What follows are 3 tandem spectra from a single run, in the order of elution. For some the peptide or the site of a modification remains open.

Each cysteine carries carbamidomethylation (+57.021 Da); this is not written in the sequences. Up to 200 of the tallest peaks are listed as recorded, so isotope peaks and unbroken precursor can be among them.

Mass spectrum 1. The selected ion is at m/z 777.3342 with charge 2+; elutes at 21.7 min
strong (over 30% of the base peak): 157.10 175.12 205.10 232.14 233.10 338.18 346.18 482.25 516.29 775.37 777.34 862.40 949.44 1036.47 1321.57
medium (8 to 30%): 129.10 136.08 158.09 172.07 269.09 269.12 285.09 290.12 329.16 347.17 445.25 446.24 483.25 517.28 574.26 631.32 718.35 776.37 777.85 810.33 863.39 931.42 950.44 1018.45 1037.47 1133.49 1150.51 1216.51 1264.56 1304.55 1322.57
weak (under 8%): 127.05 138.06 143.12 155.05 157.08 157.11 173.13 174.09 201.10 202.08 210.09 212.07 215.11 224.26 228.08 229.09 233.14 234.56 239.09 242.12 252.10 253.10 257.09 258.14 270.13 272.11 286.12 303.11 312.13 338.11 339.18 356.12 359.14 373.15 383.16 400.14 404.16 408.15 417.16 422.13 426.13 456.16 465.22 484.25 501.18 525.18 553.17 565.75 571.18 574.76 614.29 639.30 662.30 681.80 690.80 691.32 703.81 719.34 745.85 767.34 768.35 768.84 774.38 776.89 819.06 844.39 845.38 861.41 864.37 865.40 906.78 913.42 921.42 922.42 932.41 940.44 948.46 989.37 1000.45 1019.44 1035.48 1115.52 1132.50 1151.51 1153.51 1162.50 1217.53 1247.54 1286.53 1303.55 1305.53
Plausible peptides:
* TMGNNSSSGSN[+0.9840]AVNGR [0.70]
* TMGNNSSSGSNAVN[+0.9840]GR [0.25]
These differ only in where the modification sits.
Peak labels (best match):
| m/z | ion |
|---|---|
| 157.11 | y1-18 |
| 158.09 | y1-17 |
| 172.07 | int. GN |
| 174.09 | int. NS-28 |
| 175.12 | y1 |
| 202.08 | int. NS |
| 205.10 | a2 |
| 215.11 | y2-17 |
| 229.09 | int. NN |
| 232.14 | y2 |
| 233.10 | b2 |
| 233.14 | y2 iso1 |
| 272.11 | b3-18 |
| 286.12 | int. GNN |
| 290.12 | b3 |
| 303.11 | int. MGN |
| 329.16 | y3-17 |
| 346.18 | y3 |
| 373.15 | int. GNNS |
| 404.16 | b4 |
| 417.16 | int. MGNN |
| 445.25 | y4 |
| 501.18 | b5-17 |
| 516.29 | y5 |
| 614.29 | y6-17 |
| 631.32 | y6 |
| 718.35 | y7 |
| 775.37 | y8 |
| 776.37 | y8 iso1 |
| 844.39 | y9-18 |
| 845.38 | y9-17 |
| 862.40 | y9 |
| 931.42 | y10-18 |
| 932.41 | y10-17 |
| 949.44 | y10 |
| 950.44 | y10 iso1 |
| 1018.45 | y11-18 |
| 1019.44 | y11-17 |
| 1036.47 | y11 |
| 1037.47 | y11 iso1 |
| 1132.50 | y12-18 |
| 1133.49 | y12-17 |
| 1150.51 | y12 |
| 1151.51 | y12 iso1 |
| 1247.54 | y13-17 |
| 1264.56 | y13 |
| 1304.55 | y14-17 |
| 1321.57 | y14 |
| 1322.57 | y14 iso1 |

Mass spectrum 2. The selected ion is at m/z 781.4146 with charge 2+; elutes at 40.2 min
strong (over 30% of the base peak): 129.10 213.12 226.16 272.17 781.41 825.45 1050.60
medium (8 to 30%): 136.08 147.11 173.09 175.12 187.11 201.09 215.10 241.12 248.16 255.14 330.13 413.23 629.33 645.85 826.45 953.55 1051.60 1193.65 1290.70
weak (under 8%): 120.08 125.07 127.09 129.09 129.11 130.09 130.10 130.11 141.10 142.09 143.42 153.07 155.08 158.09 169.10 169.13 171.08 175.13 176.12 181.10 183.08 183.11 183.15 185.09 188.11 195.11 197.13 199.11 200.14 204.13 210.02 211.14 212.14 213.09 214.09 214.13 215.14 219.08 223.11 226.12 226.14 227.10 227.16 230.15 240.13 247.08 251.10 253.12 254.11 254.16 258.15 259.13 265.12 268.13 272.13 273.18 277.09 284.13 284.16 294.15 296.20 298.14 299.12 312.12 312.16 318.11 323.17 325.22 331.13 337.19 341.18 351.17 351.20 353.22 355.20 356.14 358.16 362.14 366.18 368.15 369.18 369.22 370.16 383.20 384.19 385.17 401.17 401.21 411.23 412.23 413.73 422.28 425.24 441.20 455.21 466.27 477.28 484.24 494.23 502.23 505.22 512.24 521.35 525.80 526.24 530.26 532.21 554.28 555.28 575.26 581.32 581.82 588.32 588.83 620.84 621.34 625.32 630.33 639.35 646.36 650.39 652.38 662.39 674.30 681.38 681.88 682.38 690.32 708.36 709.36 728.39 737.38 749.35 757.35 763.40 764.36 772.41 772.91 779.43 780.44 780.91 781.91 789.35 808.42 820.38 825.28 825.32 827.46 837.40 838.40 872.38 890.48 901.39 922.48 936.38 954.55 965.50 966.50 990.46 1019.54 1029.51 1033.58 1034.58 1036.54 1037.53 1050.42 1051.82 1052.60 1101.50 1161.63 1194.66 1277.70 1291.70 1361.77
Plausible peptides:
* EAAPE[+14.0157]PKPVVEEPR [0.90]
Calculated mass: 1560.8148 Da
Intensity explained: 67%
Bonds covered: 12 of 13
Peak labels:
| m/z | ion |
|---|---|
| 141.10 | int. AP-28 |
| 158.09 | y1-17 |
| 169.10 | int. AP |
| 169.13 | int. PV-28 |
| 173.09 | a2 |
| 175.12 | y1 |
| 176.12 | y1 iso1 |
| 183.08 | b2-18 |
| 197.13 | int. PV |
| 199.11 | int. EP-28 |
| 201.09 | b2 |
| 213.12 | int. PE[+14.0157]-28 |
| 214.13 | int. PE[+14.0157]-28 iso1 |
| 223.11 | int. PE[+14.0157]-18 |
| 226.16 | int. PK |
| 227.10 | int. EP |
| 227.16 | int. PK iso1 |
| 240.13 | int. AAP |
| 241.12 | int. PE[+14.0157] |
| 254.11 | b3-18 |
| 254.16 | y2-18 |
| 255.14 | y2-17 |
| 272.13 | b3 |
| 272.17 | y2 |
| 273.18 | y2 iso1 |
| 294.15 | int. APE[+14.0157]-18 |
| 296.20 | int. PVV |
| 312.16 | int. APE[+14.0157] |
| 325.22 | int. KPV |
| 341.18 | a4 |
| 351.17 | b4-18 |
| 351.20 | int. E[+14.0157]PK-18 |
| 356.14 | int. EEP |
| 358.16 | int. VEE |
| 369.18 | b4 |
| 369.22 | int. E[+14.0157]PK |
| 383.20 | y3-18 |
| 384.19 | y3-17 |
| 401.21 | y3 |
| 413.23 | y7^2 |
| 413.73 | y7^2 iso1 |
| 422.28 | int. PKPV |
| 425.24 | int. PVVE |
| 455.21 | int. VEEP |
| 477.28 | y8^2 |
| 484.24 | a5 |
| 494.23 | b5-18 |
| 512.24 | b5 |
| 521.35 | int. PKPVV |
| 525.80 | y9^2 |
| 530.26 | y4 |
| 554.28 | int. PVVEE |
| 581.32 | b11^2 |
| 581.82 | b11^2 iso1 |
| 588.32 | y10-18^2 |
| 588.83 | y10-18^2 iso1 |
| 629.33 | y5 |
| 630.33 | y5 iso1 |
| 645.85 | y11^2 |
| 646.36 | y11^2 iso1 |
| 650.39 | int. PKPVVE |
| 662.39 | int. PE[+14.0157]PKPV |
| 681.38 | y12^2 |
| 681.88 | y12^2 iso1 |
| 682.38 | y12^2 iso2 |
| 728.39 | y6 |
| 737.38 | b7 |
| 772.41 | precursor-18^2 |
| 772.91 | precursor-18^2 iso1 |
| 808.42 | y7-17 |
| 825.45 | y7 |
| 826.45 | y7 iso1 |
| 827.46 | y7 iso2 |
| 953.55 | y8 |
| 954.55 | y8 iso1 |
| 1033.58 | y9-17 |
| 1034.58 | y9-17 iso1 |
| 1050.60 | y9 |
| 1051.60 | y9 iso1 |
| 1052.60 | y9 iso2 |
| 1161.63 | b11 |
| 1193.65 | y10 |
| 1194.66 | y10 iso1 |
| 1290.70 | y11 |
| 1291.70 | y11 iso1 |

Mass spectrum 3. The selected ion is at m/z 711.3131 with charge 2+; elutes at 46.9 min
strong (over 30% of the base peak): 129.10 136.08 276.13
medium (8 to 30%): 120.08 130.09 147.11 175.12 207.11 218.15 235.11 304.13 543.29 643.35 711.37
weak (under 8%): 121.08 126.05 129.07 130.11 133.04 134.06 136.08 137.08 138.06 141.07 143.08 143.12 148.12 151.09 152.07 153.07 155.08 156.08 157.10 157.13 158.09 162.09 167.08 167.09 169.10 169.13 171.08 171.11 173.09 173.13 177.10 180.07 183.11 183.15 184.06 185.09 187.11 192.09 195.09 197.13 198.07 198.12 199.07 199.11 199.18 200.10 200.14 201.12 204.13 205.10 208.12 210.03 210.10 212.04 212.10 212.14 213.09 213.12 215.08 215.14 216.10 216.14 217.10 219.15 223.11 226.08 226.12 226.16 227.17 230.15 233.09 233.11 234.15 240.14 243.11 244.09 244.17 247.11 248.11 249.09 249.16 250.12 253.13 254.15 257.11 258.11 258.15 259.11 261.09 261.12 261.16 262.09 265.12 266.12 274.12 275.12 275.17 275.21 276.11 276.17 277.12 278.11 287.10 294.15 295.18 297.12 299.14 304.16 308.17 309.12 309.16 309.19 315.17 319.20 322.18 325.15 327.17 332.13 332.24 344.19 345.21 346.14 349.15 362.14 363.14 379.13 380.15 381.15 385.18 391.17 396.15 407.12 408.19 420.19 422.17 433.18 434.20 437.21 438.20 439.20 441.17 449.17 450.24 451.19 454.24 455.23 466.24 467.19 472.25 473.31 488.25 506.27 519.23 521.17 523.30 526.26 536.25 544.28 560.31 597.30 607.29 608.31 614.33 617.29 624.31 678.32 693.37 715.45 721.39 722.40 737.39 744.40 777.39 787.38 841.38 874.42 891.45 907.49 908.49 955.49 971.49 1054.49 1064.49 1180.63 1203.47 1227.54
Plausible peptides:
* [+26.0157]-NYYNYAAQNM[+15.9949]K [0.90]
Calculated mass: 1420.6082 Da
Intensity explained: 44%
Bonds covered: 10 of 10
Peak labels:
| m/z | ion |
|---|---|
| 129.10 | y1-18 |
| 130.09 | y1-17 |
| 130.11 | y1-18 iso1 |
| 136.08 | imm Y |
| 137.08 | imm Y iso1 |
| 141.07 | b1 |
| 147.11 | y1 |
| 148.12 | y1 iso1 |
| 230.15 | y2-64 |
| 276.13 | a2 |
| 287.10 | b2-17 |
| 294.15 | y2 |
| 304.13 | b2 |
| 344.19 | y3-64 |
| 349.15 | int. NYA |
| 385.18 | int. AAQN |
| 391.17 | y3-17 |
| 408.19 | y3 |
| 420.19 | int. NYAA |
| 434.20 | int. YAAQ |
| 441.17 | int. YYN |
| 467.19 | b3 |
| 472.25 | y4-64 |
| 519.23 | y4-17 |
| 536.25 | y4 |
| 543.29 | y5-64 |
| 607.29 | y5 |
| 614.33 | y6-64 |
| 678.32 | y6 |
| 777.39 | y7-64 |
| 841.38 | y7 |
| 1054.49 | y9-64 |

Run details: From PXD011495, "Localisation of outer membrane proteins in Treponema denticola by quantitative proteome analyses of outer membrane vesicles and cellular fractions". The specimen is from Treponema denticola ATCC 35405. Sample conditions: strain: ATCC 35405. Digestion protease: trypsin. Acquisition details: instrument Q Exactive, fragmentation HCD.